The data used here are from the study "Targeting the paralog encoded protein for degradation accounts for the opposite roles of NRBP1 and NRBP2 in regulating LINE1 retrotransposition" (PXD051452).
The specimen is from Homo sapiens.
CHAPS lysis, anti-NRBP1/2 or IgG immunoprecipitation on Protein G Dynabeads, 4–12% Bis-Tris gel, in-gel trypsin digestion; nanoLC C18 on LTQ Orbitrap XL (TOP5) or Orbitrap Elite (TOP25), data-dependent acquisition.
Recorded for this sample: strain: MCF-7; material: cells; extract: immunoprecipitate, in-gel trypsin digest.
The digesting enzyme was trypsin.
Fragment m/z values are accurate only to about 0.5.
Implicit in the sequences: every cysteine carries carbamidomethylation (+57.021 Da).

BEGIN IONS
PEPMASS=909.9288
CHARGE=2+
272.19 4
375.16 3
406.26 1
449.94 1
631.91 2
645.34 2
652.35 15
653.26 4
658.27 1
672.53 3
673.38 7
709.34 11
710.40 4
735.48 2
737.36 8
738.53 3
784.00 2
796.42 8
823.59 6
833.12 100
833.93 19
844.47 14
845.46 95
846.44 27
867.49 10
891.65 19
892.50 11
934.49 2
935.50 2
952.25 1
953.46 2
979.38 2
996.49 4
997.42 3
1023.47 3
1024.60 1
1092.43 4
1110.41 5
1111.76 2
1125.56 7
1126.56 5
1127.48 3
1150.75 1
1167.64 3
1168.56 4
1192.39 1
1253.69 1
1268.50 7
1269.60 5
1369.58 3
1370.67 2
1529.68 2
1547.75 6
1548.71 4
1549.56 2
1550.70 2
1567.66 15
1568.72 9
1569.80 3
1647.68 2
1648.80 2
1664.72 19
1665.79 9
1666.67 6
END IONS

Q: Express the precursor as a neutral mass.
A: 1817.843 Da, calculated as (m/z − 1.00728) × 2.

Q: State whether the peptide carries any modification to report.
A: Yes, this peptide carries methylation on E7.

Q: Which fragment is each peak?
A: 272.19 (y(2) +PR), 652.35 (y(6)), 709.34 (y(7) +G), 796.42 (y(8) +S), 867.49 (y(9) +A), 996.49 (y(10) +E), 1125.56 (y(11) +E), 1268.50 (y(12) +E(+14.02)), 1369.58 (y(13) +T), 1567.66 (y(15) +PT), 1664.72 (y(16) +P), 833.12 (y(16)²⁺), 823.59 (b(8)), 1023.47 (b(10) +EA), 1110.41 (b(11) +S), 1167.64 (b(12) +G), 1547.75 (b(16)), 1092.43 (b(11)-H2O), 1529.68 (b(16)-H2O), 653.26 (y(6) M+1), 710.40 (y(7) M+1), 997.42 (y(10) M+1), 1024.60 (b(10) M+1), 1126.56 (y(11) M+1), 1269.60 (y(12) M+1), 1370.67 (y(13) M+1), 1548.71 (b(16) M+1), 1568.72 (y(15) M+1), 1665.79 (y(16) M+1)

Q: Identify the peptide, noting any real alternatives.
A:
1. GPPPTTE(+14.02)EEASGPPGEPR	0.85